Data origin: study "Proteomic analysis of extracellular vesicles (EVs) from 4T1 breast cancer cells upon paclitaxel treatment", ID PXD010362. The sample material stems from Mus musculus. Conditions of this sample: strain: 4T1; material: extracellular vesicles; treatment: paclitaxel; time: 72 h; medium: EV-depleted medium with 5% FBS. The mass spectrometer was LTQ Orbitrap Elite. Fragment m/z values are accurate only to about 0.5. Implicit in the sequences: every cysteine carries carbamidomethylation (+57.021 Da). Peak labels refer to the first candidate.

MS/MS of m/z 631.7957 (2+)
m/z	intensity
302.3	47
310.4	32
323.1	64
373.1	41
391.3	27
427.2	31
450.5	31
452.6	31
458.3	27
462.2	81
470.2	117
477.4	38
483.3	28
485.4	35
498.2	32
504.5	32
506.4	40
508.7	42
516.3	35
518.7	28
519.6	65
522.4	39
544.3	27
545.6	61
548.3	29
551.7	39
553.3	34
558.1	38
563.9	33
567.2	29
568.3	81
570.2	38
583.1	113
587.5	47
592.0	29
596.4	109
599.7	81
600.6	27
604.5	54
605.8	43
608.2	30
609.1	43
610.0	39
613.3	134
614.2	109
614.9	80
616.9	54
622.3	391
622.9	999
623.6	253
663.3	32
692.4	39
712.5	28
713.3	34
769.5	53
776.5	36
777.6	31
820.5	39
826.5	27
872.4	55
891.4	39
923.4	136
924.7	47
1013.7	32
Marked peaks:
| m/z | ion |
|---|---|
| 323.1 | b3-NH3 |
| 462.2 | y8^2 |
| 470.2 | y3 |
| 568.3 | y10^2 |
| 583.1 | y4 |
| 622.9 | p-H2O^2 |
| 623.6 | p-NH3^2 |
| 663.3 | b7-NH3 |
| 923.4 | y8 |
Proposed peptide: QPNPGGELCYK
Probability: 99%
Competing matches: none in contention
Modified residues: only the fixed ones
Monoisotopic mass: 1261.5761 Da
Mass error: +0.6 ppm
Protein: Tubulin--tyrosine ligase-like protein 12 (Ttll12, Q3UDE2)
Residues: 85-95
Protein's organism: Mus musculus